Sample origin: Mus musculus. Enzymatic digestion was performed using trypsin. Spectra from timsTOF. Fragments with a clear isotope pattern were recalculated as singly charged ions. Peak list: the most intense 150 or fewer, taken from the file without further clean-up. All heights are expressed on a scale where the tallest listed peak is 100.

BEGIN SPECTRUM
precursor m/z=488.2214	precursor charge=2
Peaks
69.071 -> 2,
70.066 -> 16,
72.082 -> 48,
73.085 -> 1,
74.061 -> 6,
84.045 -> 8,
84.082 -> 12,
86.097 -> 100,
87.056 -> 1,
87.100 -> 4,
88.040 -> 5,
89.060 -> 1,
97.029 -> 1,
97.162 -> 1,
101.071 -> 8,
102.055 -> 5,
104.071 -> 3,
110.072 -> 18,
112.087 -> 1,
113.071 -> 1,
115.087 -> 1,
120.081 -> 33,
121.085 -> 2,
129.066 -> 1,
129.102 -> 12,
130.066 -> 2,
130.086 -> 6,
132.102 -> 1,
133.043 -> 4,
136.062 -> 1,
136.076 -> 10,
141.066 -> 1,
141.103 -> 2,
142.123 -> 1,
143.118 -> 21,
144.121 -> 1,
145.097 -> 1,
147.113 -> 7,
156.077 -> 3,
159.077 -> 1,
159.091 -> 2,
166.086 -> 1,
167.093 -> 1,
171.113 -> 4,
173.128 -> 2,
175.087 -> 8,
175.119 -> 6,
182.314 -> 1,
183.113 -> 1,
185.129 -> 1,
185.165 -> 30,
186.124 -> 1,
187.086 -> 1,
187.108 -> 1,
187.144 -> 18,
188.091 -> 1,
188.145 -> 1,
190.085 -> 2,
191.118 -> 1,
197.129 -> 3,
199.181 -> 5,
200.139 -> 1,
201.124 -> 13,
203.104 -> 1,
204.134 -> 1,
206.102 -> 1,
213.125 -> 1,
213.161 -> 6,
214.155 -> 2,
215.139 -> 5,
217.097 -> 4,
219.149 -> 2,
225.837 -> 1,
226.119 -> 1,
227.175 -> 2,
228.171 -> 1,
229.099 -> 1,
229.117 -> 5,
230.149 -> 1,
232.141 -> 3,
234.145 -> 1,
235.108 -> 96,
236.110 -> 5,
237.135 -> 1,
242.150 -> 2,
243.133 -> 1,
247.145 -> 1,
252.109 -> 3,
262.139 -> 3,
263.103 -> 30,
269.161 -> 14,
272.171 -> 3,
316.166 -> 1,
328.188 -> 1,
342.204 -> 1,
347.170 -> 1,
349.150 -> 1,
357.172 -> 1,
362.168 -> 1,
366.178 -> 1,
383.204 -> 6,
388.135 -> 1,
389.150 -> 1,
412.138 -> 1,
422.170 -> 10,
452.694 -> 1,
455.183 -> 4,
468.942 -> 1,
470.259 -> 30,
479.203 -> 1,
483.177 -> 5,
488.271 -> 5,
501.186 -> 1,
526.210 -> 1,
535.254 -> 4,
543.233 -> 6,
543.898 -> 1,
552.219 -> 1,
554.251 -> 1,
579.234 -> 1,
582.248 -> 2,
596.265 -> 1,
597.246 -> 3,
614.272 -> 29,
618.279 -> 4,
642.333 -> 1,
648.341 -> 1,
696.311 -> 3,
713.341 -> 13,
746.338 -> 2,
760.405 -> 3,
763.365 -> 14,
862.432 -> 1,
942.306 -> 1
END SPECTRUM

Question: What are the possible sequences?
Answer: DFVAC(cam)NHL
Confidence: 0.99

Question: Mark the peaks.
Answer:
mz,ion
72.08,imm(V)
73.09,imm(V) M+1
86.10,imm(L/I)
87.06,imm(N)
87.10,imm(L/I) M+1
88.04,a1
110.07,imm(H)
120.08,imm(F)
121.09,imm(F) M+1
132.10,y1
133.04,imm(C(cam))
143.12,VA-CO internal
144.12,VA-CO internal M+1
171.11,VA internal
219.15,FV-CO internal
235.11,a2
236.11,a2 M+1
247.15,FV internal
252.11,NH internal
263.10,b2
269.16,y2
357.17,y6++
362.17,b3
366.18,y3-NH3
383.20,y3
412.14,C(cam)NH internal
483.18,AC(cam)NH internal
526.21,y4-NH3
543.23,y4
597.25,y5-NH3
614.27,y5
696.31,y6-NH3
713.34,y6